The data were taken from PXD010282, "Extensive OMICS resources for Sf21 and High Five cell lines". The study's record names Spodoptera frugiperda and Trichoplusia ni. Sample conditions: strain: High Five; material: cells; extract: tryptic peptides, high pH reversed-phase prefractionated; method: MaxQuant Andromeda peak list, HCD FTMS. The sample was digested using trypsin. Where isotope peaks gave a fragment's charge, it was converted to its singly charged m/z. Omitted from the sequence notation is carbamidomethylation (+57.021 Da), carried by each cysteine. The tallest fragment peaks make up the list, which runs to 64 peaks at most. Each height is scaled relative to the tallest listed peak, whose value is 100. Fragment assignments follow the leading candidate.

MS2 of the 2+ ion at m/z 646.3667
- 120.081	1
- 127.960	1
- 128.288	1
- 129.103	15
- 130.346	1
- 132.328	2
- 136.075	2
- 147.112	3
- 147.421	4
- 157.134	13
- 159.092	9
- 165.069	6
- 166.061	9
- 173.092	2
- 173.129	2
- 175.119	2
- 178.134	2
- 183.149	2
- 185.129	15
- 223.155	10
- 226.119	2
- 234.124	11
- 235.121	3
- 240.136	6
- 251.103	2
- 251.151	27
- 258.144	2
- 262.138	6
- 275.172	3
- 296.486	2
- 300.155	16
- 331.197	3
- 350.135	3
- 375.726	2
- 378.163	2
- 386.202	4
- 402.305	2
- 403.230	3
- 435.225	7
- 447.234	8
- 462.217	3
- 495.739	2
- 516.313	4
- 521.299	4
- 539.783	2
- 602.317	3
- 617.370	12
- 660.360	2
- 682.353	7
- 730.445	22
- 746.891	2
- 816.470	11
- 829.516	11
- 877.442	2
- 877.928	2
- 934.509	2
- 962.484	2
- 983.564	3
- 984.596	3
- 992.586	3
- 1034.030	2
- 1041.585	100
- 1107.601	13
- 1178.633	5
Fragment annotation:
  147.112 y1
  275.172 y2
  403.230 y3
  516.313 y4
  617.370 y5
  730.445 y6
  829.516 y7
  992.586 y8
  1107.601 y9
  1178.633 y10
  185.129 b2
  300.155 b3
  129.103 y1-H2O
  258.144 y2-NH3
  386.202 y3-NH3
  157.134 a2
  350.135 internal-ADY
  378.163 internal-DYV
  136.075 imm(Y)
Peptide matches:
1. IADYVITLQQK - high
Modified residues: none
Calculated monoisotopic mass: 1290.7184 Da
Share of listed intensity explained: 34%
Backbone bonds with an ion: 10 of 10
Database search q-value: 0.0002
Measured neutral mass: 1290.719 Da
Order not fixed by the main ion series: none